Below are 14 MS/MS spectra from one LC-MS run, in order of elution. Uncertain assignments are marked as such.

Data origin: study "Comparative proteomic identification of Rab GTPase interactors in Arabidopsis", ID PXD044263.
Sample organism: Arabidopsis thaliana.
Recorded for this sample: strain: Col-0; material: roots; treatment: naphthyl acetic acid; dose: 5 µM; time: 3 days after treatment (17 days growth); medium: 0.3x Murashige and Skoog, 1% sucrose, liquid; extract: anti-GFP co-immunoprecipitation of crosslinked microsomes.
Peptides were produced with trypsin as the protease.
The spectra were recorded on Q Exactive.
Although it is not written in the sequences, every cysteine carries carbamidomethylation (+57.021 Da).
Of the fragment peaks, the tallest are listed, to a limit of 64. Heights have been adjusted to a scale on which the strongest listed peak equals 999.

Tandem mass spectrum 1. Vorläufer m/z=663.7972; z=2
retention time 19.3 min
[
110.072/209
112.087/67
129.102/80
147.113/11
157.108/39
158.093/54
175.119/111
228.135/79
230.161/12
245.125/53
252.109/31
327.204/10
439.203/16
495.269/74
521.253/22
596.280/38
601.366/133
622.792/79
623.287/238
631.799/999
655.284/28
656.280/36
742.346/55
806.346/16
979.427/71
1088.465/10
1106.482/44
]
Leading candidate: RTM(+15.99)NASECVSR, probability 0.60
Annotation: [(112.087, "immonium R-NH3"), (157.108, "y1-H2O"), (158.093, "y1-NH3"), (175.119, "y1"), (230.161, "a2"), (245.125, "y2-NH3"), (521.253, "y4"), (631.799, "p-CH4SO++"), (655.284, "p-NH3++"), (742.346, "b7-CH4SO"), (806.346, "b7"), (1106.482, "y10-CH4SO")]

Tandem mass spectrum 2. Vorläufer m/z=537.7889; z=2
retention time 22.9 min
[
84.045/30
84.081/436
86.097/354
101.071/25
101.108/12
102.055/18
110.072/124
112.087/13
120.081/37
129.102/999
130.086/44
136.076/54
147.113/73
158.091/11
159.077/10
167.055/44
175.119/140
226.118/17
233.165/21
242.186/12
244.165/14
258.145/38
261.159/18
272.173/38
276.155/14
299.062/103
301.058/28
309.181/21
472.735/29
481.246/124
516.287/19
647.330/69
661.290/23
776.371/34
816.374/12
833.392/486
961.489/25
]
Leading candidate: IKGEMNQVR, probability 0.99
Chemical formula: C44H79N15O14S; Theoretical neutral mass: 1073.5652 Da
Annotation: [(84.045, "immonium E-H2O"), (84.081, "immonium K-NH3"), (86.097, "immonium L/I"), (101.071, "immonium Q"), (101.108, "immonium K"), (102.055, "immonium E"), (112.087, "immonium R-NH3"), (158.091, "y1-NH3"), (175.119, "y1"), (242.186, "b2"), (472.735, "y8-NH3++"), (481.246, "y8++"), (516.287, "y4"), (647.330, "y5"), (776.371, "y6"), (816.374, "y7-NH3"), (833.392, "y7"), (961.489, "y8")]

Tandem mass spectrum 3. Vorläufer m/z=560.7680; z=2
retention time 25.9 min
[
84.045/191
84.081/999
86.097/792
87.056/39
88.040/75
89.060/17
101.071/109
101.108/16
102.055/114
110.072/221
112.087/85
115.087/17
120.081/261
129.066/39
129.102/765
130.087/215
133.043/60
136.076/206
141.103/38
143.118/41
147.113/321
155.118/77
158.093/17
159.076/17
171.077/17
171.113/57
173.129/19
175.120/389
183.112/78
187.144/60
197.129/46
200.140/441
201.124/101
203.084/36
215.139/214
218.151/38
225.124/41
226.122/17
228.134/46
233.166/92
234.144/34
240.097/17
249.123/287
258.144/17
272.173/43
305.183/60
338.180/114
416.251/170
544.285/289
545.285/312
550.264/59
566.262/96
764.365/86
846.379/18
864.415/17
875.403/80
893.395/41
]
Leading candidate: NLETSCPTAK, probability 0.99
Chemical formula: C45H77N13O18S; Theoretical neutral mass: 1119.5230 Da
Annotation: [(84.045, "immonium E-H2O"), (84.081, "immonium K-NH3"), (86.097, "immonium L/I"), (87.056, "a1"), (101.108, "immonium K"), (102.055, "immonium E"), (129.102, "y1-H2O"), (130.087, "y1-NH3"), (133.043, "immonium C(cam)"), (147.113, "y1"), (200.140, "a2"), (201.124, "y2-NH3"), (218.151, "y2"), (228.134, "b2"), (416.251, "y4"), (764.365, "y7"), (875.403, "y8-H2O"), (893.395, "y8")]

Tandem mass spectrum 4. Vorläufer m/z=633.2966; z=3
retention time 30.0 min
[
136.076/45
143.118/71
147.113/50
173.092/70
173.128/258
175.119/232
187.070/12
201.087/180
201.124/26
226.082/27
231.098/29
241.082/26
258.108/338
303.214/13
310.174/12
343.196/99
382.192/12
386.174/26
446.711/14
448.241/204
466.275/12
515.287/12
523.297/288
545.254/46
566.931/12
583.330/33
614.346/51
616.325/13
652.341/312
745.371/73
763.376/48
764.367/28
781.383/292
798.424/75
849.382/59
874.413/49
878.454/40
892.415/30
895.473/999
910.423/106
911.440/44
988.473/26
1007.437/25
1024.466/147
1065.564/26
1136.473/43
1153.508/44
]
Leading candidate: SLKGETEENEEEGYKR, probability 0.99
Chemical formula: C78H124N22O33; Theoretical neutral mass: 1896.8701 Da
Annotation: [(136.076, "immonium Y"), (173.128, "a2"), (175.119, "y1"), (187.070, "int(GE)"), (201.124, "b2"), (231.098, "int(ET)"), (303.214, "y2"), (382.192, "y6-H2O++"), (446.711, "y7-H2O++"), (466.275, "y3"), (515.287, "b5"), (523.297, "y4"), (616.325, "b6"), (652.341, "y5"), (745.371, "b7"), (763.376, "y6-H2O"), (781.383, "y6"), (849.382, "y14++"), (874.413, "b8"), (892.415, "y7-H2O"), (910.423, "y7"), (1007.437, "y8-NH3"), (1024.466, "y8"), (1136.473, "y9-NH3"), (1153.508, "y9")]
Apparently also in the isolation window: AEGIPSQSHAIR, 2+, precursor 633.33. Ions: b2 201.087, b3 258.108, y5 583.330, y7 798.424, y8 895.473

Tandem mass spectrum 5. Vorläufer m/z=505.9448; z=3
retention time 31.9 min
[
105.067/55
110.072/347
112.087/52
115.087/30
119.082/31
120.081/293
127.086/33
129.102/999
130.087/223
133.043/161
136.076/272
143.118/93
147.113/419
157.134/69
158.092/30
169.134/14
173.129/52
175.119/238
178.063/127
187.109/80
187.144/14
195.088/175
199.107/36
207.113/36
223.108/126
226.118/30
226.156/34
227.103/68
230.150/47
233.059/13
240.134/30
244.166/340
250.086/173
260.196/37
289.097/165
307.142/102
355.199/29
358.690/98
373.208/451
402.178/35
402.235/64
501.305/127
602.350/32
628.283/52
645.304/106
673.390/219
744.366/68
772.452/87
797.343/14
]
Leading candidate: CQLKDVVATKPEK, probability 0.99
Chemical formula: C65H114N18O21S; Theoretical neutral mass: 1514.8127 Da
Annotation: [(129.102, "y1-H2O"), (130.087, "y1-NH3"), (133.043, "a1"), (147.113, "y1"), (187.109, "y3++"), (289.097, "b2"), (355.199, "y3-H2O"), (373.208, "y3"), (402.178, "b3"), (501.305, "y4"), (602.350, "y5"), (628.283, "b5-NH3"), (645.304, "b5"), (673.390, "y6"), (744.366, "b6"), (772.452, "y7")]

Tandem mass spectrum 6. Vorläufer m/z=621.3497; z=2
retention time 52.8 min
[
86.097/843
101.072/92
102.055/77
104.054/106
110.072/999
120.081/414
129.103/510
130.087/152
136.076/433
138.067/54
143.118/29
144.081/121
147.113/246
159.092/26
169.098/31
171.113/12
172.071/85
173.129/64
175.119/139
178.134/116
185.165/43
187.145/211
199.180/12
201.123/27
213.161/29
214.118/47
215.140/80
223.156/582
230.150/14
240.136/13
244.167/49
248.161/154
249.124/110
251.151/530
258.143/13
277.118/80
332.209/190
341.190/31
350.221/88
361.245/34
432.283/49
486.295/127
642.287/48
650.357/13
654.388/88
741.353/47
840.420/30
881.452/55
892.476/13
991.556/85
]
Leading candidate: HLVIESMALTK, probability 0.99
Chemical formula: C55H96N14O16S; Theoretical neutral mass: 1240.6849 Da
Annotation: [(86.097, "immonium L/I"), (102.055, "immonium E"), (104.054, "immonium M"), (110.072, "immonium H"), (129.103, "y1-H2O"), (130.087, "y1-NH3"), (147.113, "y1"), (185.165, "int(LV-CO)"), (187.145, "int(LT-CO)"), (213.161, "int(LV)"), (215.140, "int(LT)"), (223.156, "a2"), (230.150, "y2-H2O"), (248.161, "y2"), (251.151, "b2"), (332.209, "b3-H2O"), (350.221, "b3"), (361.245, "y3"), (432.283, "y4"), (650.357, "y6"), (881.452, "b8"), (892.476, "y8"), (991.556, "y9")]

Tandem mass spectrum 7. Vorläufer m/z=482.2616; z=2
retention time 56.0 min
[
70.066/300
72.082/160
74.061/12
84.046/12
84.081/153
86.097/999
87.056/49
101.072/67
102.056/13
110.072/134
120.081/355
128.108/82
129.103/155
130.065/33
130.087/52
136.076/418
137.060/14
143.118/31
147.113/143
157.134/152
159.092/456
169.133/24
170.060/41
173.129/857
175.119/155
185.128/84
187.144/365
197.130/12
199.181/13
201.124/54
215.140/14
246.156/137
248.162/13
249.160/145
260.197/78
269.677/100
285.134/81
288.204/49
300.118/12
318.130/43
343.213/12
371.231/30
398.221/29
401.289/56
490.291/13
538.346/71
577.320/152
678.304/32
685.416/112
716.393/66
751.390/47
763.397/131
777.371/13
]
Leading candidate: SLWSTELK, probability 0.98
Chemical formula: C44H70N10O14; Theoretical neutral mass: 962.5073 Da
Annotation: [(74.061, "immonium T"), (84.046, "immonium E-H2O"), (84.081, "immonium K-NH3"), (86.097, "immonium L/I"), (102.056, "immonium E"), (129.103, "y1-H2O"), (130.087, "y1-NH3"), (147.113, "y1"), (159.092, "immonium W"), (173.129, "a2"), (201.124, "b2"), (260.197, "y2"), (300.118, "int(STE-H2O)"), (318.130, "int(STE)"), (371.231, "y3-H2O"), (490.291, "y4"), (577.320, "y5"), (763.397, "y6")]

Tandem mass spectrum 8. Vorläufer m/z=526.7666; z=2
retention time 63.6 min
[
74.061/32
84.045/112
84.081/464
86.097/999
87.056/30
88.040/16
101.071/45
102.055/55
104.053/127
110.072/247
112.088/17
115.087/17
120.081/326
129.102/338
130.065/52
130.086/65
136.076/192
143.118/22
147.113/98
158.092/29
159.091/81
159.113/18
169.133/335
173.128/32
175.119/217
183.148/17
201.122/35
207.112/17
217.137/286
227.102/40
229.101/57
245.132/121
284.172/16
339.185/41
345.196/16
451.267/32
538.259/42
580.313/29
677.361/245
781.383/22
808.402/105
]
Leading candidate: LMMPEYLR, probability 0.99
Chemical formula: C47H77N11O12S2; Theoretical neutral mass: 1051.5195 Da
Annotation: [(84.045, "immonium E-H2O"), (86.097, "immonium L/I"), (102.055, "immonium E"), (104.053, "immonium M"), (112.088, "immonium R-NH3"), (136.076, "immonium Y"), (158.092, "y1-NH3"), (175.119, "y1"), (217.137, "a2"), (227.102, "int(PE)"), (229.101, "int(MP)"), (245.132, "b2"), (339.185, "y5++"), (451.267, "y3"), (580.313, "y4"), (677.361, "y5"), (808.402, "y6")]

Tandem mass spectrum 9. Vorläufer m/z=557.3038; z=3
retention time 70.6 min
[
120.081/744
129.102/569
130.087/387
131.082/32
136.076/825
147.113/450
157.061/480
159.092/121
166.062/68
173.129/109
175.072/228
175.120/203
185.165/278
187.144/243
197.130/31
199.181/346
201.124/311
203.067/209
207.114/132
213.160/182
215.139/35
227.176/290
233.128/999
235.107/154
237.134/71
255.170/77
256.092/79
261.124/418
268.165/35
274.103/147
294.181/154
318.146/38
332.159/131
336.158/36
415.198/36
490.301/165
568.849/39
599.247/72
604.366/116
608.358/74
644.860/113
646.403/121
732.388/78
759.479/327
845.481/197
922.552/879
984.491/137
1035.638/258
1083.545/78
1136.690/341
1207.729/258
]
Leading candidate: SDPYATIYIRPVFK, probability 0.99
Chemical formula: C80H120N18O21; Theoretical neutral mass: 1668.8875 Da
Annotation: [(120.081, "immonium F"), (129.102, "y1-H2O"), (130.087, "y1-NH3"), (136.076, "immonium Y"), (147.113, "y1"), (175.072, "a2"), (187.144, "int(TI-CO)"), (197.130, "y3++"), (203.067, "b2"), (207.114, "int(YA-CO)"), (215.139, "int(TI)"), (233.128, "int(PY-CO)"), (235.107, "int(YA)"), (261.124, "int(PY)"), (294.181, "y2"), (318.146, "int(YAT-H2O)"), (332.159, "int(PYA)"), (336.158, "int(YAT)"), (490.301, "y4"), (568.849, "y9++"), (604.366, "y10++"), (646.403, "y5"), (759.479, "y6"), (922.552, "y7"), (1035.638, "y8"), (1136.690, "y9"), (1207.729, "y10")]

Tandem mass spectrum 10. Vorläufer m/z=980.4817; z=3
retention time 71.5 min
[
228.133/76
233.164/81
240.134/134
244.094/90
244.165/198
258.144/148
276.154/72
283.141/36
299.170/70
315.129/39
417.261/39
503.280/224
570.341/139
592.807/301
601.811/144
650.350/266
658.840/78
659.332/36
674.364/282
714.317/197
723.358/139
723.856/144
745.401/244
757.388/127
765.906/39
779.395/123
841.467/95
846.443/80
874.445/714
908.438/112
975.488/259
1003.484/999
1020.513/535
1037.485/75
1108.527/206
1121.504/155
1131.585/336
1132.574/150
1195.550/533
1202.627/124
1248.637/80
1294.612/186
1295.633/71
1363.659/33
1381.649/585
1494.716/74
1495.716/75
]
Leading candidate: FIRQEAEEKANEISVSAEEEFNIEK, probability 0.99
Chemical formula: C127H199N33O47; Theoretical neutral mass: 2938.4196 Da
Annotation: [(228.133, "int(NI)"), (233.164, "a2"), (244.094, "int(NE)"), (258.144, "y2-H2O"), (276.154, "y2"), (315.129, "int(ANE)"), (417.261, "b3"), (503.280, "y4"), (592.807, "b10-H2O++"), (601.811, "b10++"), (650.350, "y5"), (658.840, "b11++"), (674.364, "b5"), (723.358, "b12++"), (723.856, "b12++ iso1"), (745.401, "b6"), (779.395, "y6"), (846.443, "a7"), (874.445, "b7"), (908.438, "y7"), (975.488, "a8"), (1003.484, "b8"), (1037.485, "y8"), (1108.527, "y9"), (1131.585, "b9"), (1195.550, "y10"), (1202.627, "b10"), (1294.612, "y11"), (1363.659, "y12-H2O"), (1381.649, "y12"), (1494.716, "y13"), (1495.716, "y13 iso1")]

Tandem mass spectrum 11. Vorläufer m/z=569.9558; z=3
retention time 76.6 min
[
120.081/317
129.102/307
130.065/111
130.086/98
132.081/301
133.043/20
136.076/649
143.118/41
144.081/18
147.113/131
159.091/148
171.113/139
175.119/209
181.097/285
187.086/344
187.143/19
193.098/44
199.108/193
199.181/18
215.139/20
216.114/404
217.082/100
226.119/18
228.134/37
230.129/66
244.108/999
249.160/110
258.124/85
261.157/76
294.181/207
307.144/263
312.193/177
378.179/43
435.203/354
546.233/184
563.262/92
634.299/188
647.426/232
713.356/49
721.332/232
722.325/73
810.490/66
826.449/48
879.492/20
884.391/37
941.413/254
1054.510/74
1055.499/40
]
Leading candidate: GWVPTLLGYSAQGACK, probability 0.99
Chemical formula: C77H118N20O22S; Theoretical neutral mass: 1706.8450 Da
Annotation: [(129.102, "y1-H2O"), (130.086, "y1-NH3"), (133.043, "immonium C(cam)"), (136.076, "immonium Y"), (143.118, "int(LG-CO)"), (147.113, "y1"), (159.091, "immonium W"), (171.113, "int(LG)"), (181.097, "int(PT-H2O)"), (187.143, "int(TL-CO)"), (199.108, "int(PT)"), (215.139, "int(TL)"), (216.114, "a2"), (244.108, "b2"), (294.181, "int(PTL-H2O)"), (307.144, "y2"), (312.193, "int(PTL)"), (378.179, "y3"), (435.203, "y4"), (546.233, "y5-NH3"), (563.262, "y5"), (634.299, "y6"), (721.332, "y7"), (884.391, "y8"), (941.413, "y9"), (1054.510, "y10")]

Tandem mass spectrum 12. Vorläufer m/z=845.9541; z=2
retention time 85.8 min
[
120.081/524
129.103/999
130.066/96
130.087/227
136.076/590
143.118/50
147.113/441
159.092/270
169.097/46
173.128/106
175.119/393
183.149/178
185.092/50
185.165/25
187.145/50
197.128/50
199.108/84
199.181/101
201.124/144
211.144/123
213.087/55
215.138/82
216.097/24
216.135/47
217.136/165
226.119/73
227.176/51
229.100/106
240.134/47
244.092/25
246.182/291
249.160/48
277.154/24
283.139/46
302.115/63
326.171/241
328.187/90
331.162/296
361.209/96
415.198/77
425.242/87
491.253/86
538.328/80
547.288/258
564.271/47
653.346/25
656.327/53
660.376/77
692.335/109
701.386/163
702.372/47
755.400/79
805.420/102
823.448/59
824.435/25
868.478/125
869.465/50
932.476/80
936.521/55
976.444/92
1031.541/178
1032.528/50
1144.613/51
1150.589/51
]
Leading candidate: KSDPIDVLYIWDVK, probability 0.99
Chemical formula: C80H123N17O23; Theoretical neutral mass: 1689.8978 Da
Annotation: [(129.103, "y1-H2O"), (130.087, "y1-NH3"), (136.076, "immonium Y"), (147.113, "y1"), (159.092, "immonium W"), (199.108, "b2-NH3"), (216.135, "b2"), (246.182, "y2"), (326.171, "int(DPI)"), (328.187, "int(IDV)"), (331.162, "b3"), (361.209, "y3"), (415.198, "int(IWD)"), (425.242, "int(PIDV)"), (491.253, "int(DVLY)"), (538.328, "int(PIDVL)"), (547.288, "y4"), (656.327, "b6"), (660.376, "y5"), (701.386, "int(PIDVLY)"), (755.400, "b7"), (805.420, "y6-H2O"), (868.478, "b8"), (936.521, "y7"), (1031.541, "b9")]

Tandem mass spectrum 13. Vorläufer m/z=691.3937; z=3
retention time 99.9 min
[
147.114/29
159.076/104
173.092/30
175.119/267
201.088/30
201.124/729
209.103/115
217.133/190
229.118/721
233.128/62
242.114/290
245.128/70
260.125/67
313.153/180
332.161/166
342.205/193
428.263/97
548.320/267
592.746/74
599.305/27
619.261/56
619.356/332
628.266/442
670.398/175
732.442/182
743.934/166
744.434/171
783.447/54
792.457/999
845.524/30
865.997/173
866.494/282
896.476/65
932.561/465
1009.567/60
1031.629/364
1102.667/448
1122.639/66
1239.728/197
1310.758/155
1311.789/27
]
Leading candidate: DLLFPFSLLLNNTRPVGR, probability 0.90
Chemical formula: C96H154N26O25; Theoretical neutral mass: 2071.1578 Da
Annotation: [(175.119, "y1"), (201.124, "a2"), (217.133, "int(FP-CO)"), (229.118, "b2"), (245.128, "int(FP)"), (332.161, "int(PFS)"), (342.205, "b3"), (428.263, "y4"), (670.398, "y12++"), (743.934, "y13++"), (744.434, "y13++ iso1"), (783.447, "y14-H2O++"), (792.457, "y14++"), (865.997, "y15++"), (866.494, "y15++ iso1"), (896.476, "y8-NH3"), (1009.567, "y9-NH3"), (1122.639, "y10-NH3")]

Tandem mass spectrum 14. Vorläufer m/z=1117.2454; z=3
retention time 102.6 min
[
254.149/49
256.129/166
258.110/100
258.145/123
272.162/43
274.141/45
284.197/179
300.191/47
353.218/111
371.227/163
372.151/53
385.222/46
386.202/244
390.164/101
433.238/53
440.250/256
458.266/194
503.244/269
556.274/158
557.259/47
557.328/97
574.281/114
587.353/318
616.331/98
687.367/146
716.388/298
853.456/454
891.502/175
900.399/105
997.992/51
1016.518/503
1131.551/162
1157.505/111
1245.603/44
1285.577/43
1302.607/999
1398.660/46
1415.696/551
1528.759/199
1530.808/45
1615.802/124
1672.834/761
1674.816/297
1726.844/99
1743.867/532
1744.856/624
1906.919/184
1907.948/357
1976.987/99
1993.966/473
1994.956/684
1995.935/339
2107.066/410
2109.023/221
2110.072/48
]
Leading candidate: AISTSNISSVIAVLSYAGSLLGNDYHEALQQK, probability 0.99
Chemical formula: C147H237N39O50; Theoretical neutral mass: 3348.7201 Da
Annotation: [(254.149, "b3-H2O"), (256.129, "int(SSV-H2O)"), (258.145, "y2-NH3"), (272.162, "b3"), (274.141, "int(SSV)"), (284.197, "int(VIA)"), (300.191, "int(SVI)"), (371.227, "int(SVIA)"), (385.222, "y3-H2O"), (386.202, "y3-NH3"), (390.164, "int(STSN)"), (556.274, "b6-H2O"), (557.259, "b6-NH3"), (574.281, "b6"), (587.353, "y5"), (687.367, "b7"), (716.388, "y6"), (853.456, "y7"), (1016.518, "y8"), (1131.551, "y9"), (1245.603, "y10"), (1285.577, "y11-NH3"), (1302.607, "y11"), (1398.660, "y12-NH3"), (1415.696, "y12"), (1528.759, "y13"), (1530.808, "y29-H2O++"), (1615.802, "y14"), (1672.834, "y15"), (1726.844, "y16-NH3"), (1743.867, "y16"), (1744.856, "y16 iso1"), (1906.919, "y17"), (1993.966, "y18"), (1994.956, "y18 iso1"), (2107.066, "y19")]